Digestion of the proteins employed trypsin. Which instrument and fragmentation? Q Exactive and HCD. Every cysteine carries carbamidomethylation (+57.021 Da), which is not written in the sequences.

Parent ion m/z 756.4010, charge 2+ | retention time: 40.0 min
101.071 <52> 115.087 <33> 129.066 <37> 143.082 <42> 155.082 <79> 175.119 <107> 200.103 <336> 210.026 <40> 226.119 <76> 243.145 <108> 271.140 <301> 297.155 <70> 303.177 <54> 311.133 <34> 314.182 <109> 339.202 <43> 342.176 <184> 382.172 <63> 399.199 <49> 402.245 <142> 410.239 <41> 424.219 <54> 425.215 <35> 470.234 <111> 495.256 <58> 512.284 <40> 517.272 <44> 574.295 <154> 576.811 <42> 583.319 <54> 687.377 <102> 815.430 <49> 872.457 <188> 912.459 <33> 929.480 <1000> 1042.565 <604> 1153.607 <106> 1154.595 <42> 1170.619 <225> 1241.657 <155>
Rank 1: AGAAAQLGGQLGDVQR - 99%
Modified residues: none
Formula: C62H106N22O22
Labelled peaks: 175.119 is y1 +R | 303.177 is y2 +Q | 402.245 is y3 +V | 517.272 is y4 +D | 574.295 is y5 +G | 687.377 is y6 +L | 815.430 is y7 +Q | 872.457 is y8 +G | 929.480 is y9 +G | 1042.565 is y10 +L | 1170.619 is y11 +Q | 1241.657 is y12 +A | 129.066 is b2 +AG | 200.103 is b3 +A | 271.140 is b4 +A | 342.176 is b5 +A | 470.234 is b6 +Q | 583.319 is b7 +L | 912.459 is y9-NH3 | 576.811 is y11-H2O++ | 101.071 is a2 | 243.145 is a4 | 314.182 is a5 | 115.087 is internal AA-CO | 143.082 is internal AA